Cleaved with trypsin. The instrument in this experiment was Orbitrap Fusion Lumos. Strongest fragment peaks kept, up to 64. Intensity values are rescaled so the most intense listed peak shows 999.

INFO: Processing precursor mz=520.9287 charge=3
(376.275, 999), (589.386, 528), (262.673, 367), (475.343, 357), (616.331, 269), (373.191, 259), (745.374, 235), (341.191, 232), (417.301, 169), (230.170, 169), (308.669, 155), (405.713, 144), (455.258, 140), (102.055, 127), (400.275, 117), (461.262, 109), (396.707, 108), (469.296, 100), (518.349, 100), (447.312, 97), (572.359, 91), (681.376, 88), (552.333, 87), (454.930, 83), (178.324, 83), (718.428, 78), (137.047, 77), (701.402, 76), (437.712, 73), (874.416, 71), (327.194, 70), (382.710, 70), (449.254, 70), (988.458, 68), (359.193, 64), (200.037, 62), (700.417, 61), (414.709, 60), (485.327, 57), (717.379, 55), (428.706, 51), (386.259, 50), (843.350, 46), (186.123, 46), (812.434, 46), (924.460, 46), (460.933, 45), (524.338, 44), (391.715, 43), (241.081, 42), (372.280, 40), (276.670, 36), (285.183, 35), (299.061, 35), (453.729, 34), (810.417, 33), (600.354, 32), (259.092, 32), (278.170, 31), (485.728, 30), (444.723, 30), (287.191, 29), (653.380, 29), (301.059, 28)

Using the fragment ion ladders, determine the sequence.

In neutral form, the 3+ precursor at m/z 520.9287 has a mass of 1559.764 Da.

The y series is read from the C-terminus and starts from water plus a proton (19.018):
y1 376.275: +357.257 = K(+229.16)
y2 475.343: +99.068 = V
y3 589.386: +114.043 = N
y4 718.428: +129.042 = E
Delta mass, final y ion to intact peptide (MH+): 842.34 = unidentified residues

In the b series, reading runs from the N-terminus and begins at a proton (1.007):
b1 287.191: +286.184 = G with the terminal +229.16
b2 400.275: +113.084 = L/I
b? 843.350: +443.075 = unidentified residues

That gives [+229.1629]-GL[443.075]ENVK[+229.1629]; these steps do not settle the rest. Any L could be I.

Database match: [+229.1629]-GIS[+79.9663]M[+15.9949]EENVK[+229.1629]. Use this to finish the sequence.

S[+79.9663]M[+15.9949]E accounts for the 443.075 gap (calc. 443.076).
Whole peptide: calculated 1559.767 Da, measured 1559.764.

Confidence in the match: 99%
Peaks accounted for: 102.055 -> imm. E | 230.170 -> tag ion | 241.081 -> internal EE-18 | 259.092 -> internal EE | 287.191 -> b1 | 372.280 -> a2 | 376.275 -> y1 | 400.275 -> b2 | 469.296 -> b3-98 | 475.343 -> y2 | 572.359 -> y3-17 | 589.386 -> y3 | 616.331 -> b4-98 | 700.417 -> y4-18 | 701.402 -> y4-17 | 718.428 -> y4 | 745.374 -> b5-98 | 843.350 -> b5 | 874.416 -> b6-98 | 988.458 -> b7-98